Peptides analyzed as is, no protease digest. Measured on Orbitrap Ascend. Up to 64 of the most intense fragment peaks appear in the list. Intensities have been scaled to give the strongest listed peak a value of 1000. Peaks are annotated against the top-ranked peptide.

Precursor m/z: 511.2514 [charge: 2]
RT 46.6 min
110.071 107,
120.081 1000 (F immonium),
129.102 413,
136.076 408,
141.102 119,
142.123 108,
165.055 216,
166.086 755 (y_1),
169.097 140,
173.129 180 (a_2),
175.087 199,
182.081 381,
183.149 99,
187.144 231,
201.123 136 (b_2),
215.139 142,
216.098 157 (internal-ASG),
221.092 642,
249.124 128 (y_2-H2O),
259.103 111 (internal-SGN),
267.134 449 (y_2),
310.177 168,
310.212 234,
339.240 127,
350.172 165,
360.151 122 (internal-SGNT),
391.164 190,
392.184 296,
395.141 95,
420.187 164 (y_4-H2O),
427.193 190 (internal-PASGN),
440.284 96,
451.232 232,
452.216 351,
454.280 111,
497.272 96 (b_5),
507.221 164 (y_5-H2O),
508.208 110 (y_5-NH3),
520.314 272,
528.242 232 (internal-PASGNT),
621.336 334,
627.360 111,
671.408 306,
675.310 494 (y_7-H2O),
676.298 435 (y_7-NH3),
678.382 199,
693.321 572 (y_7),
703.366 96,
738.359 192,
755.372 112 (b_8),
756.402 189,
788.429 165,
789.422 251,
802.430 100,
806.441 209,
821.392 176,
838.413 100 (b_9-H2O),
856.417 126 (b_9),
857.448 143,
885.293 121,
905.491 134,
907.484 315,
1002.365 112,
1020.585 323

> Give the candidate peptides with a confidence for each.
* ISQPASGNTF (confidence 0.99)
Likely co-fragmented peptide: ITQGTPLKY (2+), giving 182.081 -> y_1; 215.139 -> b_2; 310.177 -> y_2; 520.314 -> y_4; 678.382 -> y_6; 806.441 -> y_7; 907.484 -> y_8